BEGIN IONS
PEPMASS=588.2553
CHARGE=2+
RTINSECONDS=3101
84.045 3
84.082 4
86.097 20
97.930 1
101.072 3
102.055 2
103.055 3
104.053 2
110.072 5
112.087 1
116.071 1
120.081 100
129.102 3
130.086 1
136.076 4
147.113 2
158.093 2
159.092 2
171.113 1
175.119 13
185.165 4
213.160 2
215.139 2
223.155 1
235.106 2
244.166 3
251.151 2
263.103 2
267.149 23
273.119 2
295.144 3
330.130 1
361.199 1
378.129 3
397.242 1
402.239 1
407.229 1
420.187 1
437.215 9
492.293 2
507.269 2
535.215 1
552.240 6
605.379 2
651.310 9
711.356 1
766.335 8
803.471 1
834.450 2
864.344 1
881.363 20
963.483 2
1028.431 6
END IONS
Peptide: FFDDVDFDR (prob. 99%)
Modifications: none
Theoretical neutral mass: 1174.4931 Da
Mass error: +2.5 ppm
Share of listed intensity explained: 71%
Cleavages seen: 7 of 8
Precursor neutral mass: 1174.496 Da
Order not shown by the fragments: F7-D8
Peak identities: {"y1": 175.119, "y3": 437.215, "y4": 552.240, "y5": 651.310, "y6": 766.335, "y7": 881.363, "y8": 1028.431, "b2": 295.144, "y1-NH3": 158.093, "y2-NH3": 273.119, "y3-NH3": 420.187, "y4-NH3": 535.215, "y7-NH3": 864.344, "a2": 267.149, "internal FD-CO": 235.106, "internal FD": 263.103, "internal DDV": 330.130, "internal FDD": 378.129, "R-NH3 immonium": 112.087, "F immonium": 120.081}

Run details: The protease here was trypsin. Fragment ions were generated by HCD.